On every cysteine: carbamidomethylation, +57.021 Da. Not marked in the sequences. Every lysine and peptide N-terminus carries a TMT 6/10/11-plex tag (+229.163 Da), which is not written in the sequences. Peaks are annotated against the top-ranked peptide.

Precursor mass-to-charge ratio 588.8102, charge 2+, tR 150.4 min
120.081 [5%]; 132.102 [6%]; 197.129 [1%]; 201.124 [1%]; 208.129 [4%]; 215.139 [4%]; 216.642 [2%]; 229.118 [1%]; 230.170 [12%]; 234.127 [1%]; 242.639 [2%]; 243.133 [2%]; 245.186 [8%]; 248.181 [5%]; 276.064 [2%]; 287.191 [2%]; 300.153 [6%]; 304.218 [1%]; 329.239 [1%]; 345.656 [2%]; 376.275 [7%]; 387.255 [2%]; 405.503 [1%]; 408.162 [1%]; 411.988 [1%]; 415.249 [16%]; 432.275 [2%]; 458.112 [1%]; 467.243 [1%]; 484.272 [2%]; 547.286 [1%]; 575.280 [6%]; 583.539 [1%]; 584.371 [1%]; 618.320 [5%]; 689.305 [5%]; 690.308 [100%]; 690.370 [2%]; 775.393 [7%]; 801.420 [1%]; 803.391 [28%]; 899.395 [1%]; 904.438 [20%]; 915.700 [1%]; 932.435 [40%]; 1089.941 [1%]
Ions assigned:
- 132.102: y1
- 245.186: y2
- 287.191: b1
- 415.249: b2
- 575.280: b3
- 690.308: b4
- 803.391: b5
- 932.435: b6
- 387.255: a2
- 547.286: a3
- 775.393: a5
- 904.438: a6
- 201.124: int. DL-CO
- 215.139: int. LE-CO
- 229.118: int. DL
- 243.133: int. LE
- 276.064: int. CD
- 230.170: intact tag
Call: GQCDLELI [99%]
Elemental formula: C47[13C]4H86N11[15N]O17S
Precursor mass error: -0.1 ppm
Backbone bonds with an ion: 7 of 7
Neutral mass: 1175.606 Da

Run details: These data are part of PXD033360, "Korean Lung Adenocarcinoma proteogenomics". Sample organism: Homo sapiens. Experimental condition: material: lung tissue; clinical group: never-smoker lung adenocarcinoma without EGFR or ALK alteration; extract: tryptic peptides, high-pH reversed-phase fraction, global proteome; fraction: 12. The protein sample was treated with trypsin for digestion. Acquisition details: instrument Q Exactive, fragmentation HCD.